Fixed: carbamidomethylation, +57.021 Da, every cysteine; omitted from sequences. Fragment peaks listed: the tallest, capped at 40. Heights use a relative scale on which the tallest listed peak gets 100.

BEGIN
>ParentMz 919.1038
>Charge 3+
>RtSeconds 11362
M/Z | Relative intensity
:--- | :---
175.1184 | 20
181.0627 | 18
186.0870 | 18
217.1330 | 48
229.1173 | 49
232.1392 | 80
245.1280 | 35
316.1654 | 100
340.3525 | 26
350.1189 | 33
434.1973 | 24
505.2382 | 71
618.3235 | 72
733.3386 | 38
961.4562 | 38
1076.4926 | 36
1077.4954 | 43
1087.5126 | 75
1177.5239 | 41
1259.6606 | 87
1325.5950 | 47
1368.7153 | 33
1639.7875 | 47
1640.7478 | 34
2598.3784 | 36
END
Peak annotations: y1 at 175.1184, y2 at 232.1392, y4 at 434.1973, y5 at 505.2382, y6 at 618.3235, y7 at 733.3386, y9 at 961.4562, y10 at 1076.4926, y11 at 1177.5239, y15 at 1639.7875, b2 at 229.1173, internal PF-CO at 217.1330, internal PF at 245.1280, internal PFA at 316.1654, y10 M+1 at 1077.4954
Match: VETLATEADSVPFAFTDDLDIASDGR
Posterior probability: 90%
Alternatives: n/a
Calculated monoisotopic mass: 2754.2872 Da; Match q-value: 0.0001; Protein match: Strictosidine synthase conserved region domain-containing protein (PA1293, Q9I451); Location: 131-156; Organism: Pseudomonas aeruginosa; Order not shown by the fragments: V1-E2, T3-V11, P12-F15, D18-L19, S23-D24

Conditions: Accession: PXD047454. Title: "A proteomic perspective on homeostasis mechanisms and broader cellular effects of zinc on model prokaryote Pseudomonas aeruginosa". Species sampled: Pseudomonas aeruginosa PAO1. Proteomic study of how zinc availability affects Pseudomonas aeruginosa, comparing cultures grown in M9 minimal medium with or without 14.2 µM added Zn2+. Strain MPAO1 and a cntM knockout unable to make the zinc-complexing metabolite pseudopaline were used, with biological triplicates analysed by both DDA and DIA. Digestion of the proteins employed trypsin. Acquisition was done on Q Exactive.